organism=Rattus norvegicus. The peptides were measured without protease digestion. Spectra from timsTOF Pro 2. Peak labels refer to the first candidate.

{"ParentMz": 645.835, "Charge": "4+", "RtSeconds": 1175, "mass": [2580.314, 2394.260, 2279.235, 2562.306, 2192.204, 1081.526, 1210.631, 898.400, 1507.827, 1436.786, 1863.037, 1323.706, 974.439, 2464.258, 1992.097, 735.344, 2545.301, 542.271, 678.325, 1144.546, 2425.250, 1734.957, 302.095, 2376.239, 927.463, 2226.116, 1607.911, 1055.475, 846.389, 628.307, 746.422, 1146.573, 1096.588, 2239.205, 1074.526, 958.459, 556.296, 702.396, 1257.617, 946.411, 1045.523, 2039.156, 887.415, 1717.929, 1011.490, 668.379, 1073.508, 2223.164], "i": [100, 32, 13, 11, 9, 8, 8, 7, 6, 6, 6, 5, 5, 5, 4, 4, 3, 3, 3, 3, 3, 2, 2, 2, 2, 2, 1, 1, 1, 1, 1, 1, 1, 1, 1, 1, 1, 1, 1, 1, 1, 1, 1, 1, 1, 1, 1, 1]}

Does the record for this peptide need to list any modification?
No, none to report.

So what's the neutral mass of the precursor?
It comes to 2579.311 Da, via (m/z − 1.00728) × 4.

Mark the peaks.
prec at 2580.314 | y22 at 2394.260 | y21 at 2279.235 | y20 at 2192.204 | y11 at 1210.631 | y8 at 898.400 | y14 at 1507.827 | y13 at 1436.786 | y17 at 1863.037 | y12 at 1323.706 | b9 at 974.439 | y18 at 1992.097 | y7 at 735.344 | y6 at 678.325 | b11 at 1144.546 | b23 at 2425.250 | y16 at 1734.957 | b3 at 302.095 | y22-H2O at 2376.239 | b10-H2O at 1055.475 | b8 at 846.389 | y20 2+ at 1096.588 | b10 isotope at 1074.526 | y19 3+ at 702.396 | b12 at 1257.617 | y16-NH3 at 1717.929 | y9 at 1011.490 | b10 at 1073.508

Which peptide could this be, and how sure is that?
1. DADSSIEKQVALLKALYGHGQISH - very strong

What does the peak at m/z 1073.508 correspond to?
At m/z 1073.508: b10, corresponding to the first 10 residues (DADSSIEKQV), charge 1+.

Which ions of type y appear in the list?
y6, y7, y8, y9, y11, y12, y13, y14, y16, y17, y18, y19, y20, y21 and y22.

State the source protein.
Protachykinin-1 (Tac1, P06767), residues 72 to 95.